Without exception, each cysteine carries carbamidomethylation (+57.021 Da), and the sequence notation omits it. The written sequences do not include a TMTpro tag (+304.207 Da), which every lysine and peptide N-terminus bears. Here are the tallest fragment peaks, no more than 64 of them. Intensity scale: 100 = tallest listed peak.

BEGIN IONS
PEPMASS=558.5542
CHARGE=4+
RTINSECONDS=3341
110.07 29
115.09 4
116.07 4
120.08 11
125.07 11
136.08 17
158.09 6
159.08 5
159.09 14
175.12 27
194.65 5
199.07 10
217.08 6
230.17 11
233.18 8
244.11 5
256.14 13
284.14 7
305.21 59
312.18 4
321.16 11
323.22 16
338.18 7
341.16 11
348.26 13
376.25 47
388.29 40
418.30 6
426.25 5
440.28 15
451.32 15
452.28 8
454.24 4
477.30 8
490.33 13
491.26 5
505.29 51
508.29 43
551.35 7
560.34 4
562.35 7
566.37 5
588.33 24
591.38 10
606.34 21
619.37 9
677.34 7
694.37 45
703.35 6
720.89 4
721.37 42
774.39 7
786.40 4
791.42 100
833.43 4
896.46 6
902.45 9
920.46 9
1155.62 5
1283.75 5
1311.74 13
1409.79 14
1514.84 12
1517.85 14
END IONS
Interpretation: AETDTGKEPWGLYR, 0.99
Modified residues: only the fixed ones
Formula: C88[13C]14H157N21[15N]4O30
Theoretical neutral mass: 2230.1879 Da
Precursor mass error: -0.1 ppm
Explained intensity: 74%
Cleavages seen: 11 of 13
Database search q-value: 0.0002
Protein: Serine--tRNA ligase, mitochondrial (Sars2, D3ZM09)
Protein's organism: Rattus norvegicus
Neutral mass: 2230.188 Da
Identified fragments: 136.08 -> immonium Y | 158.09 -> y1-17 | 159.08 -> internal TG | 159.09 -> immonium W | 175.12 -> y1 | 199.07 -> internal TD-18 | 217.08 -> internal TD | 244.11 -> internal WG | 256.14 -> internal PW-28 | 284.14 -> internal PW | 305.21 -> intact tag | 321.16 -> y2-17 | 338.18 -> y2 | 341.16 -> internal PWG | 348.26 -> a1 | 376.25 -> b1 | 454.24 -> internal PWGL | 477.30 -> a2 | 490.33 -> internal GK | 491.26 -> y4-17 | 505.29 -> b2 | 508.29 -> y4 | 562.35 -> internal KE | 588.33 -> b3-18 | 591.38 -> internal TGK | 606.34 -> b3 | 619.37 -> internal GKE | 677.34 -> y5-17 | 694.37 -> y5 | 703.35 -> b4-18 | 720.89 -> b8^2 | 721.37 -> b4 | 774.39 -> y6-17 | 791.42 -> y6 | 902.45 -> y7-18 | 920.46 -> y7 | 1283.75 -> a7 | 1311.74 -> b7 | 1409.79 -> y9

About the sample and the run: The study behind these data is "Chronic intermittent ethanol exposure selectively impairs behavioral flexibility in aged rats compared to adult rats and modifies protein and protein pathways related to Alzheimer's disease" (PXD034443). In terms of species, the sample is from Rattus norvegicus. enzyme=trypsin. Acquisition instrument: Q Exactive HF.